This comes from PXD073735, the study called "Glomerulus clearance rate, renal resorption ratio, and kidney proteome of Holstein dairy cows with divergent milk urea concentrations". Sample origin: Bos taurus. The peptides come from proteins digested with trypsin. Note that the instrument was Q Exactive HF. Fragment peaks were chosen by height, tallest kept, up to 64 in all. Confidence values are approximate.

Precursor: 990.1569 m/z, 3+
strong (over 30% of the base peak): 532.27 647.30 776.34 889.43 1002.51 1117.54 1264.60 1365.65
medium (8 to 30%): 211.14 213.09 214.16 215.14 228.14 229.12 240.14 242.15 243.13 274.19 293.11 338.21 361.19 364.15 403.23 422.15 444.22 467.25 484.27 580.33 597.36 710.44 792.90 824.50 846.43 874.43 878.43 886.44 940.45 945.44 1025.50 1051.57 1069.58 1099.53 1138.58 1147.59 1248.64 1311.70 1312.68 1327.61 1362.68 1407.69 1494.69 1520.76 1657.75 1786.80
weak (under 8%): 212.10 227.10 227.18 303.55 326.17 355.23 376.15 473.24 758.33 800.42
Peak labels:
274.19,y2
403.23,y3
532.27,y4
647.30,y5
776.34,y6
889.43,y7
1002.51,y8
1117.54,y9
1264.60,y10
1365.65,y11
1494.69,y12
1657.75,y13
1786.80,y14
242.15,b2
355.23,b3
484.27,b4
597.36,b5
710.44,b6
1069.58,b10
1311.70,b12
758.33,y6-H2O
1099.53,y9-H2O
338.21,b3-NH3
467.25,b4-NH3
580.33,b5-NH3
1051.57,b10-H2O
214.16,a2
215.14,LE-CO internal
227.18,IL internal
228.14,LN internal
229.12,DI internal
243.13,LE internal
293.11,EY internal
364.15,TFD internal
422.15,EYE internal
Likeliest peptide: QILEILNSTGIEYETFDILEDEEVR
Match confidence: 99%
PTMs: none | Theoretical neutral mass: 2967.4601 Da | Share of listed intensity explained: 78% | Backbone bonds with an ion: 19 of 24 | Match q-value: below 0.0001 | Protein match: Glutaredoxin-3 (GLRX3, Q58DA7) | Location: 265-289 | Organism: Bos taurus | Residues whose order the peaks leave open: Q1-I2, N7-G10, V24-R25